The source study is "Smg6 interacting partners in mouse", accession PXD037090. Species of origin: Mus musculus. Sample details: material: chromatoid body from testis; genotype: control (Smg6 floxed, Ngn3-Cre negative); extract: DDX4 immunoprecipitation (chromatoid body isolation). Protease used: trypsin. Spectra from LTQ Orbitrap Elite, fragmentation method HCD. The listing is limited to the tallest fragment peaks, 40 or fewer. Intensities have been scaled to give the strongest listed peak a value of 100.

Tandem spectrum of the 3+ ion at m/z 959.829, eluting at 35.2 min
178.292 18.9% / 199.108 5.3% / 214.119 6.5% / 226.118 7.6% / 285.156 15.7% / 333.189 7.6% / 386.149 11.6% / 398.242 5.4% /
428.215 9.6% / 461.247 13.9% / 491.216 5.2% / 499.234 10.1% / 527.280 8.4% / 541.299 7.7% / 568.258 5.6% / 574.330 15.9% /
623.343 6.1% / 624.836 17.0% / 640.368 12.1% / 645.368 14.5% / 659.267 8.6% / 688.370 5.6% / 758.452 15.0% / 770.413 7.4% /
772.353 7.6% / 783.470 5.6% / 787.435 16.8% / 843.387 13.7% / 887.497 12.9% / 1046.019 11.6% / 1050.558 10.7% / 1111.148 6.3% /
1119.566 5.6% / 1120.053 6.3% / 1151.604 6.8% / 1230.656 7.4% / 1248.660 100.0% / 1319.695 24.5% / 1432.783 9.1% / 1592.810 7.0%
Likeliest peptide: VNALELFPQC(+57.02)LC(+57.02)LAPTYELALQTGR
Estimated confidence: 99%
Competing matches: n/a
Chemical formula: C128H205N33O38S2
Monoisotopic mass: 2876.4565 Da
Protein: ATP-dependent RNA helicase DDX25 (Ddx25, Q9QY15)
Protein's organism: Mus musculus
Observed mass: 2876.465 Da
Peaks accounted for: 333.189 y3, 461.247 y4, 574.330 y5, 645.368 y6, 758.452 y7, 887.497 y8, 1050.558 y9, 1151.604 y10, 1248.660 y11, 624.836 y11^2, 1319.695 y12, 1432.783 y13, 1592.810 y14, 1046.019 y18^2, 1119.566 y19^2, 214.119 b2, 285.156 b3, 398.242 b4, 527.280 b5, 640.368 b6, 787.435 b7, 1230.656 y11-H2O, 623.343 b6-NH3, 770.413 b7-NH3, 199.108 internal PT, 226.118 internal PQ, 386.149 internal PQC(+57.02), 428.215 internal NALE, 491.216 internal PTYE, 499.234 internal PQC(+57.02)L, 659.267 internal PQC(+57.02)LC(+57.02), 772.353 internal PQC(+57.02)LC(+57.02)L